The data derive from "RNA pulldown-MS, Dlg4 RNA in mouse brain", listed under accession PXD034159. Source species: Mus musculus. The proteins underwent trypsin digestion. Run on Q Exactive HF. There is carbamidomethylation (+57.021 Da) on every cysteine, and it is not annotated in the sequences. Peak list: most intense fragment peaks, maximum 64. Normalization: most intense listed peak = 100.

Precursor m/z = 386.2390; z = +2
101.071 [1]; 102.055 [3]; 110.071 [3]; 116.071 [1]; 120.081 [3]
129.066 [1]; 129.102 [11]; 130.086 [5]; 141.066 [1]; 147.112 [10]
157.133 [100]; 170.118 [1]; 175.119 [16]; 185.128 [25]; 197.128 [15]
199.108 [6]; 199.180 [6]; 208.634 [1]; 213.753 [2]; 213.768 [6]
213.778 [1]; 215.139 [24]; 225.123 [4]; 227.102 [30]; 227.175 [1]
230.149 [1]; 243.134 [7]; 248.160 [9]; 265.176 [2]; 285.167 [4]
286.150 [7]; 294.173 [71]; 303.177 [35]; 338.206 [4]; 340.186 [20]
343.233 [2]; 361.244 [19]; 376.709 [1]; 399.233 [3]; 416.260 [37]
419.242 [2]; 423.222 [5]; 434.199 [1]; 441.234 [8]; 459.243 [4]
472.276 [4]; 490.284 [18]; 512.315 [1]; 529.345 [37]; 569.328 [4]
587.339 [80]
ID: ELLIAGR
Est. probability: 98%
Error: -2.1 ppm; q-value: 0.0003; Protein: Solute carrier family 5 member 4A (Slc5a4a, Q9ET37); Location: 421-427; Taxon: Mus musculus; Neutral mass: 770.463 Da; Residues whose order the peaks leave open: E1-L2, A5-G6
What each peak is:
m/z 102.055: a(1)
m/z 175.119: y(1)
m/z 208.634: y(4)++
m/z 215.139: a(2)
m/z 225.123: b(2)-H2O
m/z 243.134: b(2)
m/z 265.176: y(5)++
m/z 285.167: y(3)-H2O
m/z 286.150: y(3)-NH3
m/z 303.177: y(3)
m/z 338.206: b(3)-H2O
m/z 399.233: y(4)-NH3
m/z 416.260: y(4)
m/z 512.315: y(5)-NH3
m/z 529.345: y(5)